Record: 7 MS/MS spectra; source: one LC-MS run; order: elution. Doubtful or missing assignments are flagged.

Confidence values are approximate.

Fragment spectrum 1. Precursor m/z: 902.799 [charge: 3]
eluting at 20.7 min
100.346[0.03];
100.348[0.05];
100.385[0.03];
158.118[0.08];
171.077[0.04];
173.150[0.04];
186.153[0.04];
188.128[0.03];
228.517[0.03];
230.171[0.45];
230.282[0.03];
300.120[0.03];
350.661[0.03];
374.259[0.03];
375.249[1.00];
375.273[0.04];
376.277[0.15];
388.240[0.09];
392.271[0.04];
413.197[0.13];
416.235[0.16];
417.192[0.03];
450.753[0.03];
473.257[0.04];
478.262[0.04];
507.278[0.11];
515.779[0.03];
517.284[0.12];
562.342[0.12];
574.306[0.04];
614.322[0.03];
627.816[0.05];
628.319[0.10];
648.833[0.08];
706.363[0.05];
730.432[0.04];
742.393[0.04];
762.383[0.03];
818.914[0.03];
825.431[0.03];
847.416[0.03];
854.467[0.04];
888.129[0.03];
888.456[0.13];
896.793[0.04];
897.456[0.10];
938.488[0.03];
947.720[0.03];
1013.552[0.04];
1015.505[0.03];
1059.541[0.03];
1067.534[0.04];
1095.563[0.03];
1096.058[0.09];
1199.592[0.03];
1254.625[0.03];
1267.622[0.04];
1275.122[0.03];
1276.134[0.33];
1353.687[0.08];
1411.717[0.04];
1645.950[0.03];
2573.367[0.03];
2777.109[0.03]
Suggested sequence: (tmt)-GETGPAGRP(ox)GEVGP(ox)P(ox)GP(ox)P(ox)GPAGEK(tmt), probability 70% / another sequence or form, probability 30%
Interpreted peaks:
- y1, 376.277
- y3, 562.342
- y5, 730.432
- y7²⁺, 450.753
- y8, 1013.552
- y8²⁺, 507.278
- y11²⁺, 648.833
- y21²⁺, 1095.563
- b2, 416.235
- b3, 517.284
- b4, 574.306
- b6, 742.393
- b8²⁺, 478.262
- b11, 1254.625
- b11²⁺, 627.816
- b12, 1353.687
- b14²⁺, 762.383
- b15²⁺, 818.914
- b16²⁺, 847.416
- b8-NH3, 938.488
- a2, 388.240
- p-H2O³⁺, 896.793
- int(P(ox)GE), 300.120
- intact tag, 230.171

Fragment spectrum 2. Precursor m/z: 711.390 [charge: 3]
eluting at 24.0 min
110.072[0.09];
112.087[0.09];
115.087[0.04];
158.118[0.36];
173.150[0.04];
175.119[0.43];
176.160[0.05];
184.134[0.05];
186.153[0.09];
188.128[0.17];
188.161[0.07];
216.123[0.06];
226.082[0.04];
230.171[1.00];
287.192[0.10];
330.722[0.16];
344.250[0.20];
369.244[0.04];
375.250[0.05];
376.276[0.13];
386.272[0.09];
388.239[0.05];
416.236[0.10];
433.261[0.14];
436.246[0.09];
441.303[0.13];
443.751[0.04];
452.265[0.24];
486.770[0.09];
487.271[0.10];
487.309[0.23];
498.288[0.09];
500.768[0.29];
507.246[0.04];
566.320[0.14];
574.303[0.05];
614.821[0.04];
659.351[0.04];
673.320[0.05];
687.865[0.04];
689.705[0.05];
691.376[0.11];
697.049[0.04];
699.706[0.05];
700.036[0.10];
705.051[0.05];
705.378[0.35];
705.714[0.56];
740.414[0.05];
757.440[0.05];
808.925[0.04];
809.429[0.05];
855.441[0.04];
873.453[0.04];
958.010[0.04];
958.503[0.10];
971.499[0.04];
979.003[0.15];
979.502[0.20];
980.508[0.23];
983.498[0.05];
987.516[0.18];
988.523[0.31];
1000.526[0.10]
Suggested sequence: (tmt)-RELENEVENEQK(tmt)R at M+1, probability 99%
Interpreted peaks:
- y1, 175.119
- y3²⁺, 330.722
- y5²⁺, 452.265
- y7²⁺, 566.320
- y9²⁺, 687.865
- y11²⁺, 808.925
- y12²⁺, 873.453
- b1, 386.272
- b4, 757.440
- b5²⁺, 436.246
- b6, 1000.526
- b6²⁺, 500.768
- b8²⁺, 614.821
- y5-NH3²⁺, 443.751
- b2-NH3, 498.288
- b4-NH3, 740.414
- b6-NH3, 983.498
- p-H2O³⁺, 705.051
- p-NH3³⁺, 705.378
- Imm-R-NH3, 112.087
- intact tag, 230.171
- p-NH3³⁺ 13C, 705.714
- y11²⁺ 13C, 809.429

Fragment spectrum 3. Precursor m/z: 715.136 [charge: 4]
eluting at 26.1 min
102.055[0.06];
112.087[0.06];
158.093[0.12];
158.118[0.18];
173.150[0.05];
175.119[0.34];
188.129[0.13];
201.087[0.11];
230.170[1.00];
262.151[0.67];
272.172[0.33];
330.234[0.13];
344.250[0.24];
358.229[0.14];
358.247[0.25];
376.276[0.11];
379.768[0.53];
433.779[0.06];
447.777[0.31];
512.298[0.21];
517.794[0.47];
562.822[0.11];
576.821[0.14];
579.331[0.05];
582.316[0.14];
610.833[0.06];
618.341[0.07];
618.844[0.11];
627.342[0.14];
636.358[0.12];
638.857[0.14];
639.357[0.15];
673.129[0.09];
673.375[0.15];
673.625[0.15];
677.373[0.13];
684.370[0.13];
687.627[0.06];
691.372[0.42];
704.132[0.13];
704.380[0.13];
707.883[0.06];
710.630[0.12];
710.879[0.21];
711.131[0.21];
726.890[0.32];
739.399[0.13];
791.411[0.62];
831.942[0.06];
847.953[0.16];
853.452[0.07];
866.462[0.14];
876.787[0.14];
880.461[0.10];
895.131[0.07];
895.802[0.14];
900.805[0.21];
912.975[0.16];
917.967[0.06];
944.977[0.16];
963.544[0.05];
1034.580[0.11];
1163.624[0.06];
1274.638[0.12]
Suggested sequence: (tmt)-QK(tmt)YE(me)ESQSELESSQK(tmt)EAR, probability 15% / (tmt)-QK(tmt)YEE(me)SQSELESSQK(tmt)EAR, probability 15% / another sequence or form, probability 70%
Too few site-determining ions to place the modification firmly.
Interpreted peaks (top candidate):
- y1, 175.119
- y7, 1034.580
- y7²⁺, 517.794
- y8, 1163.624
- y8²⁺, 582.316
- y9²⁺, 638.857
- b1, 358.229
- b2²⁺, 358.247
- b8²⁺, 726.890
- b9²⁺, 791.411
- b10²⁺, 847.953
- b17³⁺, 895.131
- y1-NH3, 158.093
- b6-NH3²⁺, 610.833
- a1, 330.234
- p-H2O⁴⁺, 710.630
- p-NH3⁴⁺, 710.879
- Imm-E, 102.055
- Imm-R-NH3, 112.087
- intact tag, 230.170
- y9²⁺ 13C, 639.357
- p-NH3⁴⁺ 13C, 711.131

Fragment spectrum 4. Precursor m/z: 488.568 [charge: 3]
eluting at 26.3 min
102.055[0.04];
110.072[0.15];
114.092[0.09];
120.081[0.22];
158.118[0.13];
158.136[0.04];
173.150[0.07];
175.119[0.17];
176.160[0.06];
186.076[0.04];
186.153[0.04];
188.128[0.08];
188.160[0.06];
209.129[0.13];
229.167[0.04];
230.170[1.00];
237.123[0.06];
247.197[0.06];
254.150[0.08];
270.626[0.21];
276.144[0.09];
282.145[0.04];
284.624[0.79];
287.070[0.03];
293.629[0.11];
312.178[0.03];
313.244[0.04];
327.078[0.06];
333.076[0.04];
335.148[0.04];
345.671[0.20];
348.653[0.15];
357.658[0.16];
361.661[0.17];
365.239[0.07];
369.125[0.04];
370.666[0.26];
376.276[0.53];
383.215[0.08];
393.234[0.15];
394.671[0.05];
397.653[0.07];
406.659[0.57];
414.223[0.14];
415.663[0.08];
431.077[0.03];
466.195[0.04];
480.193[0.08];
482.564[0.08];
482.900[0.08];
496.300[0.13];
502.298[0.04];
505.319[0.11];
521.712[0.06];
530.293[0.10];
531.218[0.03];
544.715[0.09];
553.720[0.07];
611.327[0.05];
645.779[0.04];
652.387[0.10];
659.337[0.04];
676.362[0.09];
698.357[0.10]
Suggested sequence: (tmt)-YHEDFEK(tmt) and a calcium ion in place of two protons (+37.947 Da), position not fixed by the fragments, probability 90%
Interpreted peaks:
- y1, 376.276
- y2, 505.319
- y3, 652.387
- b1, 393.234
- b2, 530.293
- b3, 659.337
- b4²⁺, 406.659
- b5²⁺, 480.193
- b6²⁺, 544.715
- y4-NH3²⁺, 394.671
- b4-H2O²⁺, 397.653
- a1, 365.239
- a2, 502.298
- p-H2O³⁺, 482.564
- Imm-E, 102.055
- Imm-H, 110.072
- Imm-F, 120.081
- intact tag, 230.170
- p-H2O³⁺ 13C, 482.900

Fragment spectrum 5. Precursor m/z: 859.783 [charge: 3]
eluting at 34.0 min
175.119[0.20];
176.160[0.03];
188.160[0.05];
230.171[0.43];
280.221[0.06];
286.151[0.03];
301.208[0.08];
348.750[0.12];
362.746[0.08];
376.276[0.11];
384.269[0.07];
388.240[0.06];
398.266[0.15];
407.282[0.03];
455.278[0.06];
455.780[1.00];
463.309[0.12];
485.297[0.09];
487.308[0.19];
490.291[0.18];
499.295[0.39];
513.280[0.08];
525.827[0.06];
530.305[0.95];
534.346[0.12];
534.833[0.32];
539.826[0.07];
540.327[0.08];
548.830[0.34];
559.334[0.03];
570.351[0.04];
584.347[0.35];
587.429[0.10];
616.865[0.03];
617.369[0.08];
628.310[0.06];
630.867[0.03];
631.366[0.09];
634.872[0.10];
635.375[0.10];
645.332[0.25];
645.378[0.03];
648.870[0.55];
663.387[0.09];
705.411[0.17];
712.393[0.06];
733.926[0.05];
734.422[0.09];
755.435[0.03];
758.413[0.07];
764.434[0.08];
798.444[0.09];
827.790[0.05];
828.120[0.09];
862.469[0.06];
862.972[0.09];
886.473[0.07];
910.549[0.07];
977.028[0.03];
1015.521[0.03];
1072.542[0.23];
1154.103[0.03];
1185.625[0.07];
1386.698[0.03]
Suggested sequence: (tmt)-ASLK(tmt)DSGE(me)YTC(cam)ETEASK(tmt), probability 40% / another sequence or form, probability 60%
Interpreted peaks:
- y1, 376.276
- y2, 463.309
- y3, 534.346
- y4, 663.387
- y5, 764.434
- b1, 301.208
- b2, 388.240
- b5²⁺, 487.308
- b7²⁺, 559.334
- b8²⁺, 630.867
- b9²⁺, 712.393
- y4-H2O, 645.378
- intact tag, 230.171

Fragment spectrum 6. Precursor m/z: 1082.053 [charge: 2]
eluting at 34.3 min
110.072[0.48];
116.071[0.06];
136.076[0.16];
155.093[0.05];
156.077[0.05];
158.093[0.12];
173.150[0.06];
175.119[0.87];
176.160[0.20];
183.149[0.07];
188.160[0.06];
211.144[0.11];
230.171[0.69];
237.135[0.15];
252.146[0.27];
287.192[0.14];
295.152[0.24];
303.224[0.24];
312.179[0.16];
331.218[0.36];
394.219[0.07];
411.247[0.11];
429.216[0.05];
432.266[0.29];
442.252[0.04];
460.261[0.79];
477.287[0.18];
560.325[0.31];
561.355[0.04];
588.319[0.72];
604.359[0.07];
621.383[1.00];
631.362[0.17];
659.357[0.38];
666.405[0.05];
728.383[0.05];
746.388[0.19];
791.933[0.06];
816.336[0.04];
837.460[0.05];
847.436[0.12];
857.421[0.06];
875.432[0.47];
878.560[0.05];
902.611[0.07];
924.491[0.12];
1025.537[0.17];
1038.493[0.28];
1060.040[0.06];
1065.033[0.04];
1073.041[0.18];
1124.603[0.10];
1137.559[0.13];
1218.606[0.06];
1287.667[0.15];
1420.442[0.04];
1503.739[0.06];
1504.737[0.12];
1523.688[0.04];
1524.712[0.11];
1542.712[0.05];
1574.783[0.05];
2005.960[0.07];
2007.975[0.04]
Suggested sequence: (tmt)-TEQASEYVTSSEPIVHR at M+1, probability 99%
Interpreted peaks:
- y1, 175.119
- y2, 312.179
- y3, 411.247
- y5, 621.383
- y7, 837.460
- y8, 924.491
- y9, 1025.537
- y10, 1124.603
- y11, 1287.667
- y13, 1503.739
- y14, 1574.783
- b1, 331.218
- b2, 460.261
- b3, 588.319
- b4, 659.357
- b5, 746.388
- b6, 875.432
- b7, 1038.493
- b8, 1137.559
- y1-NH3, 158.093
- y2-NH3, 295.152
- y3-NH3, 394.219
- y5-NH3, 604.359
- b2-H2O, 442.252
- b5-H2O, 728.383
- b6-H2O, 857.421
- a1, 303.224
- a2, 432.266
- a3, 560.325
- a4, 631.362
- a6, 847.436
- p-NH3²⁺, 1073.041
- int(PI-CO), 183.149
- int(PI), 211.144
- int(VH), 237.135
- Imm-H, 110.072
- Imm-Y, 136.076
- intact tag, 230.171
- y13 13C, 1504.737

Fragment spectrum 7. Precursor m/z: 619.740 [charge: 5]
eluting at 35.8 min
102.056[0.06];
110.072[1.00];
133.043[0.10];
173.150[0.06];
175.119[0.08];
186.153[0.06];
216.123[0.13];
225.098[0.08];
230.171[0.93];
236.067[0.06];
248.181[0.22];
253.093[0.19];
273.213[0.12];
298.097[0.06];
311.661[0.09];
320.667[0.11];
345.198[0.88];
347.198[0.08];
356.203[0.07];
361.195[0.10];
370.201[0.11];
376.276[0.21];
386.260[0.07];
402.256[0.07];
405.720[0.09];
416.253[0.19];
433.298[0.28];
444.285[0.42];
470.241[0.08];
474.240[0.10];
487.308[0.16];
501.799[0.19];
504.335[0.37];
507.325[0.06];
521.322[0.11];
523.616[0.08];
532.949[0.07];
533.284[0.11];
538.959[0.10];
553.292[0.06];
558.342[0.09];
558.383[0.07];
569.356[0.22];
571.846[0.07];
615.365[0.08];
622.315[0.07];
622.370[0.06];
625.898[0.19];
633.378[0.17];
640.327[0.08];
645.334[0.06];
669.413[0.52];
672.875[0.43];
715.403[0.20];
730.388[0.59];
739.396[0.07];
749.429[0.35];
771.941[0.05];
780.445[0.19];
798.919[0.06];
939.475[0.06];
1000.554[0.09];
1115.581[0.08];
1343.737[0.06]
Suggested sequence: (tmt)-N(deam)EK(tmt)PLTSDDHC(cam)SLK(tmt)FEAGK(tmt) at M+1, probability 90%
Interpreted peaks:
- y1, 376.276
- y2, 433.298
- y3, 504.335
- y4, 633.378
- y5, 780.445
- y6²⁺, 569.356
- y7²⁺, 625.898
- y8²⁺, 669.413
- y9²⁺, 749.429
- b1, 345.198
- b2, 474.240
- b3²⁺, 416.253
- b5²⁺, 521.322
- b6²⁺, 571.846
- b7²⁺, 615.365
- b8²⁺, 672.875
- b9²⁺, 730.388
- b10²⁺, 798.919
- b10³⁺, 532.949
- y3-NH3, 487.308
- int(DH-CO), 225.098
- int(DH), 253.093
- int(HC(cam)), 298.097
- int(SLK(tmt)), 558.383
- Imm-E, 102.056
- Imm-H, 110.072
- Imm-C(cam), 133.043
- intact tag, 230.171
- b10³⁺ 13C, 533.284

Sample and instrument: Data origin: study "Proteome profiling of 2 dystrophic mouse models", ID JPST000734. The material is from Mus musculus. Digest: trypsin. The fragmentation method was HCD, and the measurements were made on Q Exactive.